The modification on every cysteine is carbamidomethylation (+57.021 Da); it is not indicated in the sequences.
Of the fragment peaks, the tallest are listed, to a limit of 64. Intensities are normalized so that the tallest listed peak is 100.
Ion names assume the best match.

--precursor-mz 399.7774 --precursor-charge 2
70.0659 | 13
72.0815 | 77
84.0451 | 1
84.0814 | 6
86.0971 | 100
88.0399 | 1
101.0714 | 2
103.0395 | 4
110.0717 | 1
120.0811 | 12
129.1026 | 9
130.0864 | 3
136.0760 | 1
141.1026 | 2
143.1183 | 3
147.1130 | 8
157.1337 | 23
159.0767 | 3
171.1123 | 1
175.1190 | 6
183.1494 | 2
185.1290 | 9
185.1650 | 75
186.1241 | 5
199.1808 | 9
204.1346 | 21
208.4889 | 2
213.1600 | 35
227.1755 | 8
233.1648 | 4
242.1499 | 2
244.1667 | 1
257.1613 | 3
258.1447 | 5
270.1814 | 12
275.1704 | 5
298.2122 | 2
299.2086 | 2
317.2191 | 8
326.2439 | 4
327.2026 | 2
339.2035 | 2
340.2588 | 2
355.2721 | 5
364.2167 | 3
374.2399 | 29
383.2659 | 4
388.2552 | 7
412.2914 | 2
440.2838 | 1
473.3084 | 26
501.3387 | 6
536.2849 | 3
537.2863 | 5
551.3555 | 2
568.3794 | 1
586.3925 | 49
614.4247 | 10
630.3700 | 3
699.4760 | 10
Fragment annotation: {"147.1130": "y1 +K", "204.1346": "y2 +G", "317.2191": "y3 +L", "374.2399": "y4 +G", "473.3084": "y5 +V", "586.3925": "y6 +L", "699.4760": "y7 +L", "213.1600": "b2 +VL", "326.2439": "b3 +L", "129.1026": "y1-H2O", "130.0864": "y1-NH3", "186.1241": "y2-H2O", "299.2086": "y3-H2O", "185.1650": "a2", "143.1183": "internal GL-CO", "171.1123": "internal GL", "199.1808": "internal LL-CO", "227.1755": "internal LL", "270.1814": "internal LVG", "327.2026": "internal VGLG", "383.2659": "internal LLVG", "72.0815": "Imm-V", "84.0814": "Imm-K-NH3", "86.0971": "Imm-L/I"}
ID: VLLVGLGK (98%)
Elemental formula: C38H71N9O9 | Explained intensity: 76% | Bonds covered: 7 of 7 | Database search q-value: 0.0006
Another precursor seems to contribute: ALLLLQK, 2+, precursor 399.78. Ions: b2 185.1290, y2 275.1704, b3 298.2122, y3 388.2552, y4 501.3387, y5 614.4247

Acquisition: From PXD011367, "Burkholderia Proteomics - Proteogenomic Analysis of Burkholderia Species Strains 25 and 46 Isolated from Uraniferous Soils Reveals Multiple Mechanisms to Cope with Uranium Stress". The origin of the sample is Burkholderia sp. H5.7(2011). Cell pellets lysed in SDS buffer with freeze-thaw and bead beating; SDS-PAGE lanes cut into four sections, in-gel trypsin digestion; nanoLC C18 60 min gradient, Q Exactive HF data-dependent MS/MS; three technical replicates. Sample details: strain: SRS-46; genome: SAMN08567954; material: cells; treatment: untreated (no uranium); dose: 0 µM uranium; time: 1 day; medium: 4 M medium with 0.04% yeast extract. Proteins were subjected to digestion with trypsin.